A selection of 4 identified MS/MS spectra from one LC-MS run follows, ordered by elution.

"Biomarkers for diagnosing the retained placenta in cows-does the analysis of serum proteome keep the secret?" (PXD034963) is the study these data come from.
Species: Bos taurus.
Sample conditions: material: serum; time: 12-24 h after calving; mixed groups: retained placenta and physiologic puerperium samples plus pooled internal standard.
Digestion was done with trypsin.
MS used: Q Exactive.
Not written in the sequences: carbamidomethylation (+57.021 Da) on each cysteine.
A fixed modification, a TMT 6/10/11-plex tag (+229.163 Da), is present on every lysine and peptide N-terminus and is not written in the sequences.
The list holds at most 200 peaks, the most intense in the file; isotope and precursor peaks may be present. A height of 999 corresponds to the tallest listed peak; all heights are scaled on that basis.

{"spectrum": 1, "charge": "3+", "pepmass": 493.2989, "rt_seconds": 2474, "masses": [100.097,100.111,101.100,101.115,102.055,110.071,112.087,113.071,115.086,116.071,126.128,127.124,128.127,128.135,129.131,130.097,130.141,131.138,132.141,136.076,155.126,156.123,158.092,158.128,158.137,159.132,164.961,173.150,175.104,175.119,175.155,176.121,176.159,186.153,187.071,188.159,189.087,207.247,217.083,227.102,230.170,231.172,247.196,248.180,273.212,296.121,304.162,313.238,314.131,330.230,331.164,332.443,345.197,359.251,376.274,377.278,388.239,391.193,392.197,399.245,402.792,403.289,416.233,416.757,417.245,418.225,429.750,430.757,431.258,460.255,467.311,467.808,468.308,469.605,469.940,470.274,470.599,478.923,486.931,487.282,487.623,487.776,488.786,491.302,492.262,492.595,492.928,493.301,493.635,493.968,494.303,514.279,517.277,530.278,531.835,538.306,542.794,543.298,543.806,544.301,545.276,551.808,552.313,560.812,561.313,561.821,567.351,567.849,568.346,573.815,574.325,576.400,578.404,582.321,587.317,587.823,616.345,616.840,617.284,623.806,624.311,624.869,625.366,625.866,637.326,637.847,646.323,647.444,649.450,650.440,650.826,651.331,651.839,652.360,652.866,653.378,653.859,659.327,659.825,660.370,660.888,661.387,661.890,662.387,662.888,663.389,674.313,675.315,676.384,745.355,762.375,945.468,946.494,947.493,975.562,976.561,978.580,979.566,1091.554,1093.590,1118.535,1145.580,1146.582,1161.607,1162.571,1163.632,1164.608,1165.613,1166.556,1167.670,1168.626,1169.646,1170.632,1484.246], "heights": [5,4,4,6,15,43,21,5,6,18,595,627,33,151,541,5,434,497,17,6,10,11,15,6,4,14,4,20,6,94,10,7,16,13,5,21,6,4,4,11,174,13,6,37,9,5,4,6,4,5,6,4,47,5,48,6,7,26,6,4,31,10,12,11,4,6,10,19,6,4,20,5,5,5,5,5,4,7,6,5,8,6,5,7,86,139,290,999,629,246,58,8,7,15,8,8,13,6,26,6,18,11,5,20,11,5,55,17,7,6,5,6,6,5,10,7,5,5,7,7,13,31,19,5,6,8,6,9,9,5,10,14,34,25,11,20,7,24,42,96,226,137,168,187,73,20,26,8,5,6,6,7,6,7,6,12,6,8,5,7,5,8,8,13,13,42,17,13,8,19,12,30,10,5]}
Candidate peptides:
  DAEEAKK (90%)
Fragment matches:
precursor 3+ 493.301
precursor 3+ M+1 493.635
tag reporter 127.124
tag reporter 126.128
tag reporter 129.131
tag reporter 131.138
tag reporter 130.141
precursor 3+ M+2 493.968
whole tag 230.170
tag reporter 128.135
precursor 3+ M+3 494.303
y6 2+ 567.351
y1 376.274
b1 345.197
tag reporter 128.127
y3 2+ 402.792
b4 674.313
y4 2+ 467.311
b3 545.276
y6 2+ M+1 567.849
tag reporter M+1 132.141
immonium E 102.055
b6-H2O 2+ 542.794
whole tag M+1 231.172
b2 416.233
b6 2+ 551.808
y3 2+ M+1 403.289
precursor-NH3 3+ 487.623
b4 M+1 675.315
y5 2+ 531.835
a2 388.239
y6 2+ M+2 568.346
a3 517.277
b5 745.355
a4 646.323
y1 M+1 377.278
b6-H2O 2+ M+1 543.298
y4 2+ M+1 467.808
y4 2+ M+2 468.308
b6 2+ M+1 552.313
y1-NH3 359.251

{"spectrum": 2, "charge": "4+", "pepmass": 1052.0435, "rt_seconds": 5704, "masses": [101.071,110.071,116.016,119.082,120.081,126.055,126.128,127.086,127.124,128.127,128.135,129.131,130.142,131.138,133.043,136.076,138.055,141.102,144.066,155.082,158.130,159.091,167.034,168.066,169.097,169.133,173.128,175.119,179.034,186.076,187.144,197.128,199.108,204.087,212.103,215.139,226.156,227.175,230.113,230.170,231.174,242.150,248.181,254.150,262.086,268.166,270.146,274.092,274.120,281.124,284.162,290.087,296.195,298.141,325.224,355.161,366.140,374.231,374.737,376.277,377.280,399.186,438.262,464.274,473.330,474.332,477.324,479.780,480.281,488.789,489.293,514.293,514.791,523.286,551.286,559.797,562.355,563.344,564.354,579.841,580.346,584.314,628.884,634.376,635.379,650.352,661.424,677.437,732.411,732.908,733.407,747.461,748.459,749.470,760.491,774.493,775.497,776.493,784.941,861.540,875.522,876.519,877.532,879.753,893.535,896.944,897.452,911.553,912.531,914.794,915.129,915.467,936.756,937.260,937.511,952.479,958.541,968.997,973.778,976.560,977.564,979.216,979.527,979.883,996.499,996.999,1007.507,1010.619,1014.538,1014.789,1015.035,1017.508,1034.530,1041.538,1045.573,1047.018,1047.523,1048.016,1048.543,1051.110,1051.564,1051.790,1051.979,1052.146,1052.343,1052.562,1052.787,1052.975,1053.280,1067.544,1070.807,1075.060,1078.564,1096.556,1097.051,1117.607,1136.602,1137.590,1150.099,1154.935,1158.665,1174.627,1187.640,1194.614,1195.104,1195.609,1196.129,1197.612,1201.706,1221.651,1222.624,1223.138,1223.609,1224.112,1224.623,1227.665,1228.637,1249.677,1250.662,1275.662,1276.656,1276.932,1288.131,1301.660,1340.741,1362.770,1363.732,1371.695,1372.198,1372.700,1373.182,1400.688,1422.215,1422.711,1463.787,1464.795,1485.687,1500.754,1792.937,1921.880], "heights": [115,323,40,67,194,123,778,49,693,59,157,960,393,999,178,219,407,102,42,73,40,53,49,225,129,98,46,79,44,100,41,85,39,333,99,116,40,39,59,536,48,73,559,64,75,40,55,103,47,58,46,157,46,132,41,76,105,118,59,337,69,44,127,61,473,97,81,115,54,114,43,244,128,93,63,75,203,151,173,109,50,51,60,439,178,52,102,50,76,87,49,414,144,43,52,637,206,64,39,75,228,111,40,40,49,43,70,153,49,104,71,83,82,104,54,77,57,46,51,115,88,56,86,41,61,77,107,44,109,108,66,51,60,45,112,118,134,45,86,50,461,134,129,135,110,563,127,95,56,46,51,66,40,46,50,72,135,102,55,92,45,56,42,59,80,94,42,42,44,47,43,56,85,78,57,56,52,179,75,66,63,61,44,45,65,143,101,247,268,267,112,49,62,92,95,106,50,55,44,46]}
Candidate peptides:
  FSVAIQTCLITPAEGPVVTAQYECLGCVHPISTK (90%)
Fragment matches:
tag reporter 131.138
tag reporter 129.131
tag reporter 126.128
tag reporter 127.124
y5 774.493
whole tag 230.170
b4 634.376
b5 747.461
tag reporter 130.142
y1 376.277
immonium H 110.071
y23 2+ M+1 1372.198
y23 2+ M+2 1372.700
y23 2+ 1371.695
b6 875.522
immonium Y 136.076
y5 M+1 775.497
immonium F 120.081
b9 1249.677
b4 M+1 635.379
immonium C(cam) 133.043
y3 564.354
tag reporter 128.135
y6 911.553
b3 563.344
b5 M+1 748.459
b10 1362.770
b8 1136.602
y16 2+ M+1 1047.523
internal PAE 298.141
y16 2+ 1047.018
b7 976.560
immonium Q 101.071
b6 M+1 876.519
b11 M+1 1464.795
y23 3+ 914.794
y18-NH3 2+ 1137.590
b11 1463.787
y24 2+ M+1 1422.711
b7 M+1 977.564
y23 3+ M+2 915.467
y2 477.324
y15 2+ M+1 996.999
y14-NH3 2+ 952.479
internal PAEG 355.161
y23 3+ M+1 915.129
y13 2+ M+1 897.452
y1 M+1 377.280
y10 1340.741
internal GPV 254.150
internal PAEGPV 551.286
y24 2+ 1422.215
b2 464.274
y15 2+ 996.499
tag reporter 128.127
y19 2+ 1194.614
b7-H2O 958.541
y9 1227.665
internal TPA 270.146
y17 2+ M+1 1097.051
y4 677.437
y6-H2O 893.535
whole tag M+1 231.174
y17 2+ 1096.556
internal PVV 296.195
y16 2+ M+2 1048.016
y7 1010.619
internal TPAE 399.186
y13 2+ 896.944

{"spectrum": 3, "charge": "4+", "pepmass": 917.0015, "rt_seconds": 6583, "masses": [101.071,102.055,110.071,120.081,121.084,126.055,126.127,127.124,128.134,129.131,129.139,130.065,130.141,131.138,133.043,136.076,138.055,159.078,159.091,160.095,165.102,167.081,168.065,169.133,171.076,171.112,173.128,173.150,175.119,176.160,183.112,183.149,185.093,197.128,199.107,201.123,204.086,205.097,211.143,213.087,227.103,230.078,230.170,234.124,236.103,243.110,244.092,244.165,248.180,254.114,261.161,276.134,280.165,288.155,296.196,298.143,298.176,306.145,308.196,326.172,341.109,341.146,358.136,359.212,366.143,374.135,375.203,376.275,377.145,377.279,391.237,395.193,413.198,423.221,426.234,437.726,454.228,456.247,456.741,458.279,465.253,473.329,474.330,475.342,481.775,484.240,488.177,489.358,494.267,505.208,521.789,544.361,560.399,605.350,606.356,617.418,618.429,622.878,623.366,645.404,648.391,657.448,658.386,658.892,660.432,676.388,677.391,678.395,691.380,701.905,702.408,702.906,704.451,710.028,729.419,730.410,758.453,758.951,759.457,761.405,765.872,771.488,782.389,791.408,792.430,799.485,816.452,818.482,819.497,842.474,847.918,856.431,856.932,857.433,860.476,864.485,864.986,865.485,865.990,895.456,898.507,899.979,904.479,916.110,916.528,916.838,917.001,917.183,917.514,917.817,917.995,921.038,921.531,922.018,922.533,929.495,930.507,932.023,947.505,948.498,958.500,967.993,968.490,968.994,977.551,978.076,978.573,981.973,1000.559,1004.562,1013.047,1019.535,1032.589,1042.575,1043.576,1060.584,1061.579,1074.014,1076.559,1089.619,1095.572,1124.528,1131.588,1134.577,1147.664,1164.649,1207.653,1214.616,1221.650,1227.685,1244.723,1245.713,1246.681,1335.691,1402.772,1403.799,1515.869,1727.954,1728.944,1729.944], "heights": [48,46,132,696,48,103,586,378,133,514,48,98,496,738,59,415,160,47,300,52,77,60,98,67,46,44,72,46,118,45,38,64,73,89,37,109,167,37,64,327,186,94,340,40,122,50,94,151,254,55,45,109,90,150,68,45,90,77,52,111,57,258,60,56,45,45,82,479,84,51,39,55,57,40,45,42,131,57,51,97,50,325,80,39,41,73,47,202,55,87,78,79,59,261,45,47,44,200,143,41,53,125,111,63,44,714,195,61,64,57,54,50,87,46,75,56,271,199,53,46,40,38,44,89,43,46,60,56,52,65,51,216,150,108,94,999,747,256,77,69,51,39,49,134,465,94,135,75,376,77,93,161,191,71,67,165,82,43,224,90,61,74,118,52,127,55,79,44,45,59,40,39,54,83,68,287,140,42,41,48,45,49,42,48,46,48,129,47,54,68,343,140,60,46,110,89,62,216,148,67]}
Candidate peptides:
  EVFAPSSIFQDNFLIPDISAPGTWKISAR (99%)
Fragment matches:
y14 2+ 864.485
y14 2+ M+1 864.986
tag reporter 131.138
b4 676.388
immonium F 120.081
tag reporter 126.127
tag reporter 129.131
tag reporter 130.141
tag reporter 127.124
y9 1244.723
whole tag 230.170
internal PD 213.087
immonium W 159.091
b8 1060.584
y12 2+ 758.453
b3 605.350
y14 2+ M+2 865.485
b7 947.505
y14 1727.954
y9 2+ 622.878
y12 2+ M+1 758.951
b4 M+1 677.391
b7-H2O 929.495
y15 2+ 921.038
internal SSI 288.155
y14 M+1 1728.944
b8 M+1 1061.579
precursor 4+ 917.001
tag reporter 128.134
b9 1207.653
y16 2+ 977.551
y1 175.119
internal IPD 326.172
y10 2+ 658.386
y11 1402.772
internal SI 201.123
internal FQ 276.134
b2 458.279
internal QD 244.092
internal DN 230.078
b6 860.476
internal DNF 377.145
b8-H2O 1042.575
internal NFL 375.203
y14 2+ M+3 865.990
internal PS 185.093
internal PDISA 484.240
internal SI-CO 173.128
b8-H2O M+1 1043.576
y9-NH3 1227.685
y14 M+2 1729.944
b6-H2O 842.474
internal IP 211.143
internal IP-CO 183.149
y10 2+ M+1 658.892
y12 1515.869
b4 M+2 678.395
internal PS-H2O 167.081
internal QDN 358.136
y11 2+ 701.905
b1 359.212
a8 1032.589
internal GTWK 702.408
y12 2+ M+2 759.457
a4 648.391
immonium W M+1 160.095
immonium F M+1 121.084
immonium Q 101.071
tag reporter 129.139
y8 1147.664
b10 1335.691
immonium E 102.055
b3 M+1 606.356
internal IF 261.161
internal SI-H2O 183.112

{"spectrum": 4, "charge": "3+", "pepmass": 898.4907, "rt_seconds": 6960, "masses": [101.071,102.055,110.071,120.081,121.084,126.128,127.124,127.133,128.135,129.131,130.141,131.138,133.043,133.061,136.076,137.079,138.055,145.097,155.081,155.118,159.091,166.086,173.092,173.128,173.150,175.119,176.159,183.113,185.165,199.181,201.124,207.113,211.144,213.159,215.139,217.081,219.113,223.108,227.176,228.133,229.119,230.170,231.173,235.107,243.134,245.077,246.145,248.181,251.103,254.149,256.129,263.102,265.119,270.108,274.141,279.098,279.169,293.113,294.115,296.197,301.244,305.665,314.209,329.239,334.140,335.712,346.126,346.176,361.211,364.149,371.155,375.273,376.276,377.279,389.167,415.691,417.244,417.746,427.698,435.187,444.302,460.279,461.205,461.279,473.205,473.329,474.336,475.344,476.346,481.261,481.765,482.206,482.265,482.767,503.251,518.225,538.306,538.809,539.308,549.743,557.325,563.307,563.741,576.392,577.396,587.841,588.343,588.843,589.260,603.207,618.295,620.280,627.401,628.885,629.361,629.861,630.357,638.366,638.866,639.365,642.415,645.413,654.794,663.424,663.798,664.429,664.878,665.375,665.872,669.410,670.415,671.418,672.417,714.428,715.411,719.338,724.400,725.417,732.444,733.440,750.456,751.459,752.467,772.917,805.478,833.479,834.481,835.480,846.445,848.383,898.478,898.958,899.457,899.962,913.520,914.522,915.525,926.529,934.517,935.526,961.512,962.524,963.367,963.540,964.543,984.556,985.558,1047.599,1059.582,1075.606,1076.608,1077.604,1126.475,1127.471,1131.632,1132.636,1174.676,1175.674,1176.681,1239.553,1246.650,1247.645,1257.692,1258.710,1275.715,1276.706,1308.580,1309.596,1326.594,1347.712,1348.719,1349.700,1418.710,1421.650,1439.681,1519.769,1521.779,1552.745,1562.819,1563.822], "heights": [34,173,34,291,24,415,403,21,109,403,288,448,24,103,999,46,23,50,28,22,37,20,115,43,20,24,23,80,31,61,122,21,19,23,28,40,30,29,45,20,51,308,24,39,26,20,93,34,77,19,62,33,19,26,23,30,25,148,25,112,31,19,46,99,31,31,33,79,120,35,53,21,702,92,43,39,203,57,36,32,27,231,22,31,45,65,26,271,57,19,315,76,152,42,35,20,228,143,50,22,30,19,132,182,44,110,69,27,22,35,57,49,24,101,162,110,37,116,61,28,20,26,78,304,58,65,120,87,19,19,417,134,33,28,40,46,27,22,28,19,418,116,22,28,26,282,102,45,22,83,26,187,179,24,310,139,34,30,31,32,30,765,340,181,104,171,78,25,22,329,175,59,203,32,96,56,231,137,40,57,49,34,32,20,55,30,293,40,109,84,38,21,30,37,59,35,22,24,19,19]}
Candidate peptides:
  VMPLYELVTATDFAYSSTVK (99%)
Fragment matches:
immonium Y 136.076
b6 962.524
y1 376.276
tag reporter 131.138
y5 750.456
b4 670.415
tag reporter 126.128
tag reporter 127.124
tag reporter 129.131
b7 1075.606
y6 913.520
whole tag 230.170
y4 663.424
immonium F 120.081
tag reporter 130.141
b5 833.479
y2 475.344
b8 1174.676
b2 460.279
y3 576.392
b7 M+1 1076.608
immonium E 102.055
y7 984.556
internal YE 293.113
y6 M+1 914.522
b8 M+1 1175.674
b4 M+1 671.418
internal VT 201.124
y5 M+1 751.459
internal TA 173.092
internal LVT-H2O 296.197
tag reporter 128.135
b5 M+1 834.481
b1 329.239
y8 1131.632
y1 M+1 377.279
internal VT-H2O 183.113
y7 M+1 985.558
internal YS 251.103
y4 M+1 664.429
internal TAT-H2O 256.129
b7 M+2 1077.604
y2 M+1 476.346
y8 M+1 1132.636
b9 1275.715
internal TA-CO 145.097
y9 1246.650
internal LVT 314.209
immonium Y M+1 137.079
b5 M+2 835.480
y3 M+1 577.396
internal VT-CO 173.128
internal TATD 389.167
b8 M+2 1176.681
internal TD 217.081
internal AY 235.107
internal PLYE 503.251
internal TDF 364.149
y9 M+1 1247.645
y6 M+2 915.525
b4 M+2 672.417
internal DF 263.102
internal ATDF 435.187
internal DFA 334.140
internal LV-CO 185.165
a1 301.244
b2 M+1 461.279
internal FA 219.113
internal YS-CO 223.108
internal EL-CO 215.139
y5-H2O 732.444
internal TA-H2O 155.081
y4-H2O 645.413
internal EL 243.134
internal YE M+1 294.115
immonium F M+1 121.084
whole tag M+1 231.173
internal LV 213.159
internal TAT 274.141
y5 M+2 752.467
internal AY-CO 207.113
tag reporter 127.133
internal YE-CO 265.119
internal PL 211.144